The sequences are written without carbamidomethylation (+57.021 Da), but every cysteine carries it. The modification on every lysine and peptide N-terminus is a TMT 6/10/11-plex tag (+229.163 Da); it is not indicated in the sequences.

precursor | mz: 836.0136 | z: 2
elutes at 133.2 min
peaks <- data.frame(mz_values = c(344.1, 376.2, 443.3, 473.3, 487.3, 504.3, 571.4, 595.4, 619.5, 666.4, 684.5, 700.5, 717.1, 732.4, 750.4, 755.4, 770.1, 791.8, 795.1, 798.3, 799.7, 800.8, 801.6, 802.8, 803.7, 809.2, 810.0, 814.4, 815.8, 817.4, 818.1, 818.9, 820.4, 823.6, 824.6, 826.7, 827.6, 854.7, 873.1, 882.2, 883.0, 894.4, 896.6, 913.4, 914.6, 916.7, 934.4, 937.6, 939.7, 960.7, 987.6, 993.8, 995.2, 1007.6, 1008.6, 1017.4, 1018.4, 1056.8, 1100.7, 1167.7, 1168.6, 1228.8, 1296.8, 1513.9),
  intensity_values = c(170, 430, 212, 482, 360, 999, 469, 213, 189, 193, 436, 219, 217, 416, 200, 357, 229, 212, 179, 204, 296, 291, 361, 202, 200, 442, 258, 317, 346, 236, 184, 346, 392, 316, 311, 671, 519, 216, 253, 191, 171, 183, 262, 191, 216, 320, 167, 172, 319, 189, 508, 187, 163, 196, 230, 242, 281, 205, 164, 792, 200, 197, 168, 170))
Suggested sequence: NVQIAAILDQK
ID confidence: 0.99
Next best: none close
Modifications: only the fixed ones
Chemical formula: C69[13C]8H133N17[15N]2O21
Matched intensity: 39%
Protein: RUN and FYVE domain-containing protein 2 (RUFY2, Q8WXA3)
Residues: 196-206
Taxon: Homo sapiens
Neutral mass: 1670.013 Da
Annotated peaks: y2 504.3, b9 1167.7, p-H2O++ 826.7, y7 987.6, b3 571.4, b4 684.5, y1 376.2, y4 732.4, y2-NH3 487.3, b5 755.4, y6 916.7, b7 939.7, b2 443.3, b9 13C 1168.6, y9 1228.8, b4-H2O 666.4, y3 619.5, y8 1100.7

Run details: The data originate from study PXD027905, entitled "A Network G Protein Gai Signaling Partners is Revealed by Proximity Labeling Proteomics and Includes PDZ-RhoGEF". The sample derives from Homo sapiens. The protease used was trypsin. Spectra from Orbitrap Fusion, fragmentation method CID. Low-resolution MS/MS; allow 0.5 m/z on fragment masses.